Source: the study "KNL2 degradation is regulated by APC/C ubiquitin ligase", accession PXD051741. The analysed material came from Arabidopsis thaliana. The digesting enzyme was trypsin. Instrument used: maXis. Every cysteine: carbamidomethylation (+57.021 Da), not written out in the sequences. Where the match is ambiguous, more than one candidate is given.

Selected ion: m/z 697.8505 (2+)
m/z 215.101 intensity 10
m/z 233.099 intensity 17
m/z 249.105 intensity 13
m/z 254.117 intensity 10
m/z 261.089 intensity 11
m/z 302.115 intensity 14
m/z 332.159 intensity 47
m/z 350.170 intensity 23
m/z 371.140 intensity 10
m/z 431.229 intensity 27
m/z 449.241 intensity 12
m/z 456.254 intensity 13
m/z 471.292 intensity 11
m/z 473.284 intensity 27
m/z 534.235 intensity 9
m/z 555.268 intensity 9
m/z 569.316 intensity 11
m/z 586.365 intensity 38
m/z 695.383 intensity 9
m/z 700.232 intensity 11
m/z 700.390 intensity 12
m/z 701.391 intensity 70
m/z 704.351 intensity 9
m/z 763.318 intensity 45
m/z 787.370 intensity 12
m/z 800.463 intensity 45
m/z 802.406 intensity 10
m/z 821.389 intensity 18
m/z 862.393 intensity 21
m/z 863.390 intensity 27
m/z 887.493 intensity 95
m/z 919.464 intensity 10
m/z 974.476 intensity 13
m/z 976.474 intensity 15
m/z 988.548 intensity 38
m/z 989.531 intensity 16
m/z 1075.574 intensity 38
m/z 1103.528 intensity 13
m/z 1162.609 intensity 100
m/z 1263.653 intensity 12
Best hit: MTSSTSVDLNLAR, 99%
Mods: none
Calculated monoisotopic mass: 1393.6871 Da
Matched intensity: 54%
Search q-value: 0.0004
Stretches of unproven order: N10-R13
Fragment annotation: 215.101 VD internal, 233.099 b2, 302.115 b3-H2O, 456.254 y4-NH3, 473.284 y4, 586.365 y5, 701.391 y6, 800.463 y7, 887.493 y8, 988.548 y9, 1075.574 y10, 1162.609 y11, 1263.653 y12